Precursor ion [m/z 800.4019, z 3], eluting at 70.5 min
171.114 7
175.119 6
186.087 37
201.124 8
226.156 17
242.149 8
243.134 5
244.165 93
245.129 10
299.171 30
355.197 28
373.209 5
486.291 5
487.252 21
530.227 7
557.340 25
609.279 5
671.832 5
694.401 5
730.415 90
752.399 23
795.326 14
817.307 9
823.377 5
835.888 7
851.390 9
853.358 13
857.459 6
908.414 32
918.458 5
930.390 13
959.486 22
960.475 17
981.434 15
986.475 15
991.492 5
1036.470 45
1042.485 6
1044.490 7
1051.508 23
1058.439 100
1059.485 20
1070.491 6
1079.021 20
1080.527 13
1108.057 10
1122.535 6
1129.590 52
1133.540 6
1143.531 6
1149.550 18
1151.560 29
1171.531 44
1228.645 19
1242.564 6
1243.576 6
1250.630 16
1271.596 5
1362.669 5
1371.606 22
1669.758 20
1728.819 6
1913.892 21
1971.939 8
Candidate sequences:
1) NAIEHDDIQIVAVNDPFIEPK with a sodium ion in place of a proton (+21.982 Da) (unlocalised) (0.90)
Protein's organism: Sordaria macrospora | Precursor neutral mass: 2398.184 Da
Marked peaks: y2 +PK at 244.17, y3 +E at 373.21, y4 +I at 486.29, y6 +PF at 730.42, y9 +VND[+21.9819] at 1080.53, y10 +A at 1151.56, y11 +V at 1250.63, y17 at 1971.94, y17^2 at 986.48, b2 +NA at 186.09, b3 +I at 299.17, b7 at 795.33, b8 +I at 908.41, b9 +Q at 1036.47, b10 +I at 1149.55, b15 at 1669.76, b17 +PF at 1913.89, y2-H2O at 226.16, y3-H2O at 355.20, y10-H2O at 1133.54, y18-NH3^2 at 1042.49, int(VA) at 171.11, int(IQ) at 242.15, int(IE) at 243.13, int(PF) at 245.13, int(PFIE) at 487.25

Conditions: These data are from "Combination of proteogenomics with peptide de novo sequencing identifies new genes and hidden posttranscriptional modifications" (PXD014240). The biological material was derived from Sordaria macrospora. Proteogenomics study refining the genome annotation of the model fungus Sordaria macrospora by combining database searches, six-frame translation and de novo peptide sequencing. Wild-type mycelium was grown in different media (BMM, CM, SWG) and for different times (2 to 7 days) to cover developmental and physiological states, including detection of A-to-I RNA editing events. Experimental condition: strain: R19027 (wild type); genotype: wild type; genome: PRJNA391581; material: mycelium; time: 7 days; medium: BMM liquid medium; method: trypsin digestion, pH 8. The enzyme used for digestion was trypsin.